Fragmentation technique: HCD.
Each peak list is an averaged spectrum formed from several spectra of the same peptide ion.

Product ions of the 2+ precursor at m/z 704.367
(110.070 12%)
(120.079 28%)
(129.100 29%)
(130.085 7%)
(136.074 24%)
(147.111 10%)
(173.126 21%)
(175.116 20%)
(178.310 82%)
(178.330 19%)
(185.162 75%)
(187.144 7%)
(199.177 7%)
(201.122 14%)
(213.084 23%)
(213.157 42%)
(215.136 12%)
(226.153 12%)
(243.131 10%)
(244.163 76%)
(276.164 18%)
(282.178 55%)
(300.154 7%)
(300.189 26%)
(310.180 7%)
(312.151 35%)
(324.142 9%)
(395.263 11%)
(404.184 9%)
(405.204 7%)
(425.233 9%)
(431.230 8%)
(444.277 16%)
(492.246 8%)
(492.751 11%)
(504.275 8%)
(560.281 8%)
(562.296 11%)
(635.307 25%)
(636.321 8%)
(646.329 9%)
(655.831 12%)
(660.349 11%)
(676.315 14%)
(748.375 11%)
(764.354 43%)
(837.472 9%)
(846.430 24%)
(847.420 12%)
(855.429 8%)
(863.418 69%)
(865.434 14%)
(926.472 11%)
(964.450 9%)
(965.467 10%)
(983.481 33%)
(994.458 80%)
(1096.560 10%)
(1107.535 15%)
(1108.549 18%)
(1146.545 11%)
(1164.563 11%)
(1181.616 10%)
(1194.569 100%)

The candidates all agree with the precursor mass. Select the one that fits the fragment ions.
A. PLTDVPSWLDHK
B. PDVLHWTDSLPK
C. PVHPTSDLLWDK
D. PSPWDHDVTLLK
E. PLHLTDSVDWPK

Answer: B
Matched b and y ions per candidate: 3 for A, 16 for B, 4 for C, 2 for D and 5 for E.

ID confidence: 0.99
Labelled peaks: 110.07 immonium H | 129.10 y1-H2O | 130.09 y1-NH3 | 147.11 y1 | 213.08 b2 | 226.15 y2-H2O | 244.16 y2 | 312.15 b3 | 425.23 b4 | 444.28 y4 | 492.25 y8++ | 562.30 b5 | 655.83 y11++ | 660.35 y6 | 748.38 b6 | 846.43 y7 | 847.42 y7 iso1 | 964.45 b8 | 965.47 y8-H2O | 983.48 y8 | 1096.56 y9 | 1146.55 b10-H2O | 1164.56 b10